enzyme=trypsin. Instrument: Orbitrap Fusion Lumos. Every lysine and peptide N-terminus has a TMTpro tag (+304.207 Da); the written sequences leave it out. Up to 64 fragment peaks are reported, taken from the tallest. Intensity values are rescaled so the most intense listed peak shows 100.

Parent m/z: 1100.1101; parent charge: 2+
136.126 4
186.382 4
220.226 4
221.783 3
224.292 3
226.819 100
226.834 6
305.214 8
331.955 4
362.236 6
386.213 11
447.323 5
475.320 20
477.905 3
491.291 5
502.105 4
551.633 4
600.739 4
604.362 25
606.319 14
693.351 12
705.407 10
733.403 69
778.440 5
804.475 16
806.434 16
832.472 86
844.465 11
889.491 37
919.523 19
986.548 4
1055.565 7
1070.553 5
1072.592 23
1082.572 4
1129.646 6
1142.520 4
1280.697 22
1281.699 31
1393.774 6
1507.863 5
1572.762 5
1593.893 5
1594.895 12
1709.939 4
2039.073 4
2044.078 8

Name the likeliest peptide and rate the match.
WDSLLPLPEPYVVPGGR (confidence 0.99)

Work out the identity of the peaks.
- 386.213: y4
- 844.465: y8
- 1070.553: y10
- 1280.697: y12
- 1393.774: y13
- 1593.893: y15
- 491.291: b1
- 606.319: b2
- 693.351: b3
- 806.434: b4
- 919.523: b5
- 1129.646: b7
- 778.440: a4
- 305.214: whole tag
- 1281.699: y12 M+1

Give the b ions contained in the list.
b1, b2, b3, b4, b5 and b7.

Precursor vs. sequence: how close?
The theoretical value, m/z 1100.1103, yields a relative error of -0.2 ppm.

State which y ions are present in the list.
y4, y8, y10, y12, y13 and y15.